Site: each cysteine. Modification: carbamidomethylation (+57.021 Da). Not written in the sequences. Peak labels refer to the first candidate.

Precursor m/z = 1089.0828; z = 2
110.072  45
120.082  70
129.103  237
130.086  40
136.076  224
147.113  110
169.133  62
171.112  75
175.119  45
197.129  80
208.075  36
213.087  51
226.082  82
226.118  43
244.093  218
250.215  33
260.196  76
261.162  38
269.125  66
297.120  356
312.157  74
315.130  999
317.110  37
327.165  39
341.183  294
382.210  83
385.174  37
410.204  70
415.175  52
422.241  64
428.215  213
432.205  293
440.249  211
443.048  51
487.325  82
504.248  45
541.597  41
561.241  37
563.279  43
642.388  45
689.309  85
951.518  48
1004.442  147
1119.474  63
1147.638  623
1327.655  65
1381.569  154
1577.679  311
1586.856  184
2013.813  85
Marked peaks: 315.130 [b(3)+], 1147.638 [y(10)+], 297.120 [b(3)-H2O+], 341.183 [internal-PDK], 129.103 [y(1)-H2O+], 136.076 [imm. Y], 244.093 [b(2)+], 428.215 [b(4)+], 440.249 [internal-PDKV], 147.113 [y(1)+], 226.082 [b(2)-H2O+], 487.325 [y(4)+], 197.129 [internal-VP], 260.196 [y(2)+], 410.204 [b(4)-H2O+], 169.133 [internal-VP-CO], 213.087 [internal-PD], 951.518 [y(8)+], 504.248 [internal-YPDK], 130.086 [y(1)-NH3+]
Call: ENALYPDKVPVSVYDNLIK (very strong, 99%)
Chemical formula: C100H157N23O31
Monoisotopic mass: 2176.1416 Da
Error: +4.3 ppm
Intensity explained: 63%
Bonds covered: 8 of 18
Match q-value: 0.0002
Protein match: Oligopeptidase F (pepF, A0A0B7GXV6)
Order taken from the database: E1-N2, Y5-V9, P10-V11, S12-D15, N16-L17

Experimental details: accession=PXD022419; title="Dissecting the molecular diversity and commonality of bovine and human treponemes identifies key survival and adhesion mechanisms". Sample details: material: cell pellet. Peptides were generated by digestion with trypsin. Spectra from Q Exactive.